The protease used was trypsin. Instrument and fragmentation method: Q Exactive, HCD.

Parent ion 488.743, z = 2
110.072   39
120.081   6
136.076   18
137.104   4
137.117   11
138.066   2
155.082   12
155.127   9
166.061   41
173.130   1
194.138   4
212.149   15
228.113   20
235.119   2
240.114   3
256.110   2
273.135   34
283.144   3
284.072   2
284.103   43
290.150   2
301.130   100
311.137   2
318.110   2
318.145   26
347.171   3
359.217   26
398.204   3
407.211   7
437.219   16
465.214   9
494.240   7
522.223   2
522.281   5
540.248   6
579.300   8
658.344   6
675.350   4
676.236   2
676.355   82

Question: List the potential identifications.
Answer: YHPGYFGK(+8) (99%)

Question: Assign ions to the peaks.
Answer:
- 301.130: b2
- 676.355: y6
- 110.072: imm. H
- 273.135: a2
- 318.145: int PGY
- 359.217: y3
- 136.076: imm. Y
- 212.149: y2
- 155.082: int PG
- 137.117: y1-H2O
- 155.127: y1
- 465.214: int PGYF
- 579.300: y5
- 407.211: y7²⁺
- 120.081: imm. F
- 522.281: y4
- 194.138: y2-H2O
- 283.144: int YF-CO
- 235.119: int HP
- 311.137: int YF